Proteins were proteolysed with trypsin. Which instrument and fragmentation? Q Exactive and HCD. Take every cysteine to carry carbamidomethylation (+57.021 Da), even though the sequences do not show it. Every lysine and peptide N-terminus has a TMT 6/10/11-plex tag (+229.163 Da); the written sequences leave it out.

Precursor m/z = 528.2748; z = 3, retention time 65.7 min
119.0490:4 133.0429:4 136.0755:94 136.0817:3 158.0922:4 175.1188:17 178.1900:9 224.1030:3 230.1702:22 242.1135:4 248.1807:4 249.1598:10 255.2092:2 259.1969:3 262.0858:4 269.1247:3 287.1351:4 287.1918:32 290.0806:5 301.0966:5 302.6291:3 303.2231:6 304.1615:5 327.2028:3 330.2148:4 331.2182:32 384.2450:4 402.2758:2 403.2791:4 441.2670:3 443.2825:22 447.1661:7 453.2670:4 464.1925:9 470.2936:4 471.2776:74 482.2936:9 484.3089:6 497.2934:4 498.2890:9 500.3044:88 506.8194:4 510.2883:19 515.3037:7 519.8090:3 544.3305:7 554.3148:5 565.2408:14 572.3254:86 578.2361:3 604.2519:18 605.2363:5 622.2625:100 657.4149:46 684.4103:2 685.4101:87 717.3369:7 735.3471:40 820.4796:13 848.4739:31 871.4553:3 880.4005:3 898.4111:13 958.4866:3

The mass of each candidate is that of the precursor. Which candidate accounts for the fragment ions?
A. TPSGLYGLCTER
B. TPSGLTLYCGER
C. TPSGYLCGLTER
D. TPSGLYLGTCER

The answer is D.

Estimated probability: 0.99
Peak annotations: imm. C(cam) 133.0429 | imm. Y 136.0755 | y1-NH3 158.0922 | y1 175.1188 | PSG-H2O internal 224.1030 | intact tag 230.1702 | PSG internal 242.1135 | TC internal 262.0858 | y2-NH3 287.1351 | CE internal 290.0806 | y5-H2O²⁺ 302.6291 | a1 303.2231 | y2 304.1615 | b1 331.2182 | y3-NH3 447.1661 | y3 464.1925 | b3-H2O 497.2934 | b3 515.3037 | a4 544.3305 | b4-H2O 554.3148 | y4 565.2408 | b4 572.3254 | y5-H2O 604.2519 | y5-NH3 605.2363 | y5 622.2625 | a5 657.4149 | b5 685.4101 | y6-H2O 717.3369 | y6 735.3471 | a6 820.4796 | b6 848.4739 | y7-H2O 880.4005 | y7 898.4111